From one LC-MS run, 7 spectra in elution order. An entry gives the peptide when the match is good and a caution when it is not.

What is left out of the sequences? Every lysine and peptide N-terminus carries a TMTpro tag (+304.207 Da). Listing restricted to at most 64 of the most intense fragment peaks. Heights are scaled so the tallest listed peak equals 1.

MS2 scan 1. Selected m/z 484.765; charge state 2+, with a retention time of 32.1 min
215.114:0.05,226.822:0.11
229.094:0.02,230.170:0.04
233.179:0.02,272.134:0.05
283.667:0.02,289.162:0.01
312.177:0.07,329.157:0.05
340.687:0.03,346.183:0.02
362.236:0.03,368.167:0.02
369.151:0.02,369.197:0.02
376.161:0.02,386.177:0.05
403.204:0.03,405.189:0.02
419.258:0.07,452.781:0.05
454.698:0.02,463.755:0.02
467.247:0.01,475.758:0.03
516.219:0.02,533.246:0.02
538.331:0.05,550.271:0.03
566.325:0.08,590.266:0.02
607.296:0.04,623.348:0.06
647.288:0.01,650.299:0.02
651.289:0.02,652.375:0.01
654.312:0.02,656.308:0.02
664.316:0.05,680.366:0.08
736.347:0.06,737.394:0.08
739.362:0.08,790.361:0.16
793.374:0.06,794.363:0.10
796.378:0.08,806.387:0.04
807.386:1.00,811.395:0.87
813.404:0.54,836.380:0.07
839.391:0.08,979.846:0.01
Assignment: GGFGGGGR
Assignment confidence: fairly high, 90%
Explained intensity: 18% | Order not shown by the fragments: G7-R8
Interpreted peaks: 566.33 b_3, 680.37 b_5, 737.39 b_6, 419.26 b_2, 623.35 b_4, 272.13 y_3-NH3, 386.18 y_5-NH3, 538.33 a_3, 215.11 y_2-NH3, 329.16 y_4-NH3, 607.30 y_7, 403.20 y_5, 475.76 prec-H2O²⁺, 362.24 b_1, 550.27 y_6, 590.27 y_7-NH3, 346.18 y_4, 533.25 y_6-NH3, 289.16 y_3, 652.38 a_5

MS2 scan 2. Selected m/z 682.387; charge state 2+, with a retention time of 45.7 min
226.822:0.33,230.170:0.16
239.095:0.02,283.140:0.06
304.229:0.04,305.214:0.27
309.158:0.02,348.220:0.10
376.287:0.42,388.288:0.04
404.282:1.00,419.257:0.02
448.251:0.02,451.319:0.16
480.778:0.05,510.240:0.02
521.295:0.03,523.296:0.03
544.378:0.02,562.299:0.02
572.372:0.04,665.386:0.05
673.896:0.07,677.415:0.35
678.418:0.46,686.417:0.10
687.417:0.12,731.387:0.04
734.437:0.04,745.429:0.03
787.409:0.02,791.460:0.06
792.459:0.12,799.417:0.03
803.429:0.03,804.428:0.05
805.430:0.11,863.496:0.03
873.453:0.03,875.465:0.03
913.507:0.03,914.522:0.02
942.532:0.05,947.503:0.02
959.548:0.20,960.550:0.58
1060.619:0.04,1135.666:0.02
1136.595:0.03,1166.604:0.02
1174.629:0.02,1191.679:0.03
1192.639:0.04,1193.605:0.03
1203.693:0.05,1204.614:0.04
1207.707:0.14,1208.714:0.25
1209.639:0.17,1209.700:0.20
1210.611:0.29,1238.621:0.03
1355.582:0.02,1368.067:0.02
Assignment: no peptide assigned
Seems to contain ions of: VPANPEK [z=2] - 451.32 y_1, 572.37 b_3, 677.42 y_3, 686.42 b_4, 791.46 y_4, 959.55 y_6

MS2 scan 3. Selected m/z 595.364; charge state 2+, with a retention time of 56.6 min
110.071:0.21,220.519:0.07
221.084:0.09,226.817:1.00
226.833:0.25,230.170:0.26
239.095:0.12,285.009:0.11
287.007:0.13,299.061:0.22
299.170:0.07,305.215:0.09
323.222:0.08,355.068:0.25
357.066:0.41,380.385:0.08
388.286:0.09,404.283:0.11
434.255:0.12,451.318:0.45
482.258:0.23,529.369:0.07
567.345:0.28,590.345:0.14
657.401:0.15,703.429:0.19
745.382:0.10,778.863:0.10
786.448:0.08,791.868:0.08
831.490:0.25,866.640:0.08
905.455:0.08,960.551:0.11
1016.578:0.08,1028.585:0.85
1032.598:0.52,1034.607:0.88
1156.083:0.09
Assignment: VEGIQIAR
Assignment confidence: medium, 80%
Runners-up: anything else, very low, 20%
Interpreted peaks: 831.49 b_5, 703.43 b_4, 657.40 y_6, 590.35 b_3, 404.28 b_1, 305.22 cleaved tag, 786.45 y_7

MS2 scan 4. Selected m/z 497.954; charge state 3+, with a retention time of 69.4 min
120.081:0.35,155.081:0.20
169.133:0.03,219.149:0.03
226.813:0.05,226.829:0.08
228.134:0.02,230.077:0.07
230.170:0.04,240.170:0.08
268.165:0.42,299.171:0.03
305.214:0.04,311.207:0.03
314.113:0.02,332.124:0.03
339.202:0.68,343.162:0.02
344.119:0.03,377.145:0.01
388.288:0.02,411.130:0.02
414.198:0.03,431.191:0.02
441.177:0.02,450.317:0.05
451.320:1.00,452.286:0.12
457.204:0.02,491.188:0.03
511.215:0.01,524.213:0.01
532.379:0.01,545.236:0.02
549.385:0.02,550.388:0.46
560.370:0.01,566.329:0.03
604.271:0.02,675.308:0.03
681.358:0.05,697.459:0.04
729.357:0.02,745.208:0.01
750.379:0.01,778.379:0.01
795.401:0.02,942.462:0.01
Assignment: no confident match

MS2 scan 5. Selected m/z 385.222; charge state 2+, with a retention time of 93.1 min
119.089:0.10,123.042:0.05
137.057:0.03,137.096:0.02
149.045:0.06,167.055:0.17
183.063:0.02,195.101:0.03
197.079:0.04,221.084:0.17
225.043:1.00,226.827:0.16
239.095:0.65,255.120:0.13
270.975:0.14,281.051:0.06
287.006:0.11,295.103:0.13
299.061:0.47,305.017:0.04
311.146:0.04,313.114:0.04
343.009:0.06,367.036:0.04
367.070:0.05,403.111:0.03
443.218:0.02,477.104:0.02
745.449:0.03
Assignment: no confident match

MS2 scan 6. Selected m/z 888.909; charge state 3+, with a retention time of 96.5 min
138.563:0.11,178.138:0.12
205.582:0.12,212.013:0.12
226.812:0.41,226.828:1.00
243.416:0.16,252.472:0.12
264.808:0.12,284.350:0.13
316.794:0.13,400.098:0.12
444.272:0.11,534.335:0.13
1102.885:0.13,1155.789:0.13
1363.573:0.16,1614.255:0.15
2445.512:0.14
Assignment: no reliable match

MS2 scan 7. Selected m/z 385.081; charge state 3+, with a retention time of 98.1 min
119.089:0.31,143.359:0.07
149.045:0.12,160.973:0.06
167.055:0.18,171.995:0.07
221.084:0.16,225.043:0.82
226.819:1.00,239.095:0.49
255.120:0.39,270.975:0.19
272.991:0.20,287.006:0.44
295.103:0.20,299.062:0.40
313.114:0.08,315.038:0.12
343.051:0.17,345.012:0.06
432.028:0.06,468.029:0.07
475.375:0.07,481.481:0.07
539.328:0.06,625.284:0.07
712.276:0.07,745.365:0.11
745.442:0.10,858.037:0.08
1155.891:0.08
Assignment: unassigned

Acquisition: The specimen is from Bdellovibrio bacteriovorus HD100. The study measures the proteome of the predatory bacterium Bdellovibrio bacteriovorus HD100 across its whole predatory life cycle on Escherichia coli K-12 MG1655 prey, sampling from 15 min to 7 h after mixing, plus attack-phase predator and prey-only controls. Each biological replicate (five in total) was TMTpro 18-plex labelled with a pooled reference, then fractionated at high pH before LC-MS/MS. The protein sample was treated with trypsin for digestion. Source instrument: Orbitrap Fusion Lumos.